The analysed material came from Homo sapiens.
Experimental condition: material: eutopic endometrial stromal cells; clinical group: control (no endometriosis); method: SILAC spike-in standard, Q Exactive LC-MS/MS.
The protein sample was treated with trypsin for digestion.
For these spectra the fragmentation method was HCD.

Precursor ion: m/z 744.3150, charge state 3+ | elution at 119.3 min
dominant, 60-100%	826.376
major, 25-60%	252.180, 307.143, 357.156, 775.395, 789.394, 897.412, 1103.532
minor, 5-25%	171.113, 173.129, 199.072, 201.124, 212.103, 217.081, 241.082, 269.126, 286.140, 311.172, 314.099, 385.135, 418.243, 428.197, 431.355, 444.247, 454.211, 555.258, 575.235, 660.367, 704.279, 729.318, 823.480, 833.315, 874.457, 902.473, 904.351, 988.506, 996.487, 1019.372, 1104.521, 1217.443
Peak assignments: int VA 171.113, int TV-CO 173.129, int DT-H2O 199.072, int TV 201.124, int DT 217.081, y4-H2O++ 269.126, y2 307.143, b3 357.156, b4 428.197, y3 454.211, y4 555.258, b5 575.235, b6 704.279, y6 729.318, y7 826.376, b7 833.315, y8 897.412, b8 904.351, y9 996.487, b9 1019.372, b11-H2O 1217.443
Sequence: C(+57.02)PVAM(+15.99)EEADDTVAPSSTFC(+57.02)K 99%
Modified residues: carbamidomethylation on C1, oxidation on M5 and carbamidomethylation on C19
Precursor mass error: +0.2 ppm
Matched intensity: 54%
Bonds covered: 14 of 19
From protein: Beta-arrestin-1 (ARRB1, P49407)
Protein positions: 251-270
Order taken from the database: C1-V3, D10-T11, C19-K20